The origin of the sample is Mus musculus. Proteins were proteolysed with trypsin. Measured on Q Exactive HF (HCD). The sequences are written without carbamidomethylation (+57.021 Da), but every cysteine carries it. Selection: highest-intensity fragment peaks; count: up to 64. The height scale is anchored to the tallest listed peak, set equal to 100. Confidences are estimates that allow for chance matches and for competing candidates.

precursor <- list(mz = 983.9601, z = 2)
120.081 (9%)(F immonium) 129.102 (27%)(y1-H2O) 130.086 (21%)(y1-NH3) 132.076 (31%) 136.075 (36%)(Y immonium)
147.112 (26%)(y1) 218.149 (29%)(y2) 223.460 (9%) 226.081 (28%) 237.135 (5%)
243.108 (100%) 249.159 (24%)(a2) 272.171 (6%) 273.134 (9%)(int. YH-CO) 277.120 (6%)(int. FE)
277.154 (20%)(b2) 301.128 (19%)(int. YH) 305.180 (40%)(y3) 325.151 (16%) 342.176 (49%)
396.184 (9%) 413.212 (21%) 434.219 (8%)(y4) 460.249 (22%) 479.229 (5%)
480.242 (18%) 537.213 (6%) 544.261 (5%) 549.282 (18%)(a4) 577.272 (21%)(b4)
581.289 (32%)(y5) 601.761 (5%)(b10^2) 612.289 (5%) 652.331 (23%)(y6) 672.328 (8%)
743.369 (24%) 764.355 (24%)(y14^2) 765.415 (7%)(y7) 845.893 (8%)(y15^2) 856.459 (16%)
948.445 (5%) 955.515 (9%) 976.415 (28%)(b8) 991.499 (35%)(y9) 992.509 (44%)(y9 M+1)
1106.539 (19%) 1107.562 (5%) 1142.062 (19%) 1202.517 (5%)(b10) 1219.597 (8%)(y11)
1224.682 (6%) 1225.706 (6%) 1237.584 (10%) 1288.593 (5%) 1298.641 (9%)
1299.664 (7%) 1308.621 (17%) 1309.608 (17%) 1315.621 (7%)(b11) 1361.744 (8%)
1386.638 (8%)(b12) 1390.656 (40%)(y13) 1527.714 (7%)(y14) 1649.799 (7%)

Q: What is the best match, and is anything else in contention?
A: YLYHGNNNPELAFESAK
Reliability: secure

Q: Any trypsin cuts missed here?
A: None.

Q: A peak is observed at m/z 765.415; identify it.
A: m/z: 765.415 | Ion: y7 | Description: the last 7 residues (LAFESAK), charge 1+

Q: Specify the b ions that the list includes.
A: b2, b4, b8, b10, b11 and b12.

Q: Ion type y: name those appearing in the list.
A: y1, y2, y3, y4, y5, y6, y7, y9, y11, y13, y14 and y15.